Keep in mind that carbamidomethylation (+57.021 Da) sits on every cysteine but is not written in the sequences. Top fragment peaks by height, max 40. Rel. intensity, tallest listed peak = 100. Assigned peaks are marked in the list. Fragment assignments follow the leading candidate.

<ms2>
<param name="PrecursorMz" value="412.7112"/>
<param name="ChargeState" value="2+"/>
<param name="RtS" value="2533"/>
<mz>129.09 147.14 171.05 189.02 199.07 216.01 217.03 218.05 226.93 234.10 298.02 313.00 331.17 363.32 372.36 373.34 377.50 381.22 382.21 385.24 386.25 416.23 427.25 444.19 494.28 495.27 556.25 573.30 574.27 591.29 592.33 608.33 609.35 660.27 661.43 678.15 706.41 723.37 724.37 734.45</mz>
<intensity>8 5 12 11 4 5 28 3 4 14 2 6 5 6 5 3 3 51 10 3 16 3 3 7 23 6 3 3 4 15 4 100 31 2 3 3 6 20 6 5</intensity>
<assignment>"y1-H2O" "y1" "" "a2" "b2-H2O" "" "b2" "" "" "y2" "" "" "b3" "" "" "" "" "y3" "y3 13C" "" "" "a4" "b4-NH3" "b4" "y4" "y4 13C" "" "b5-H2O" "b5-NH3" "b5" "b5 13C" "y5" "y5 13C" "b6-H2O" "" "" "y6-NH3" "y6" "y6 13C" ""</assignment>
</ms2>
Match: TDNLFSK, secure
Modifications: none
Molecular formula: C36H57N9O13
Calculated mass: 823.4076 Da
Precursor error: +0.3 ppm
Share of listed intensity explained: 82%
Bond coverage: 6 of 6
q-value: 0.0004
Protein: Membrane protein P80 (mhp363, Q600U1)
Position in protein: 445-451
Species: Mesomycoplasma hyopneumoniae
Stretches of unproven order: none

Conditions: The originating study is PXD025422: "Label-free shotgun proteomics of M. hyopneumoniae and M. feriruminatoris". Organisms in this study: Mesomycoplasma hyopneumoniae 232 and Mycoplasma feriruminatoris. Washed cell pellets lysed in urea or SDS (FASP) buffer, reduced, alkylated, digested with Lys-C then trypsin, C18 desalted; nanoLC C18 120 min gradient on LTQ-Orbitrap Velos Pro, positive DDA top-20 CID. Experimental condition: strain: 232; material: cells; medium: Hayflick medium without glucose with 0.5% sodium pyruvate; time: 48 h growth. The protein sample was treated with trypsin for digestion. The measurements used LTQ Orbitrap Velos as the mass spectrometer and CID for fragmentation. MS2 resolution: low (0.5 m/z tolerance).